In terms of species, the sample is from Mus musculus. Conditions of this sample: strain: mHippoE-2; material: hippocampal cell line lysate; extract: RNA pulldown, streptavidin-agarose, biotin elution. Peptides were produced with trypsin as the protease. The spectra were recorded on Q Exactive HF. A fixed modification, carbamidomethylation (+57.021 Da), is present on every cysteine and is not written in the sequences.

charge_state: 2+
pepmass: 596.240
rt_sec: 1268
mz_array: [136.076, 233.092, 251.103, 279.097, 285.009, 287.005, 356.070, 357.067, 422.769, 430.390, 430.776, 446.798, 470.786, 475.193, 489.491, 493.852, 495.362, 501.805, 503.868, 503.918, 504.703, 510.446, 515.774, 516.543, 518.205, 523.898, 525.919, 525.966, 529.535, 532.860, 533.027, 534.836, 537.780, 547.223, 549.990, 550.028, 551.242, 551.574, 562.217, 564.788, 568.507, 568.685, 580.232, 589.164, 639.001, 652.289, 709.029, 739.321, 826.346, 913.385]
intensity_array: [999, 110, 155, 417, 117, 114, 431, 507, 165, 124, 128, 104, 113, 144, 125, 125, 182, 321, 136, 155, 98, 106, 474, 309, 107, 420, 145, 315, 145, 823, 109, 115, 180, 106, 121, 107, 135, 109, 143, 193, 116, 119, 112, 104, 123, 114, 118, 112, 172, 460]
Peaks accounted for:
- 551.242: y5+
- 652.289: y6+
- 739.321: y7+
- 826.346: y8+
- 913.385: y9+
- 279.097: b2+
- 251.103: a2+
- 136.076: immonium Y
Best hit: YDSSSTSSSDR (confidence 99%)
Modified residues: none; Elemental formula: C45H70N14O24; Theoretical neutral mass: 1190.4687 Da; Explained intensity: 24%; Bonds covered: 5 of 10; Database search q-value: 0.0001; From protein: Protein phosphatase 1 regulatory subunit 12A (Ppp1r12a, Q9DBR7); Residues: 889-899; Protein's organism: Mus musculus; Neutral mass: 1190.465 Da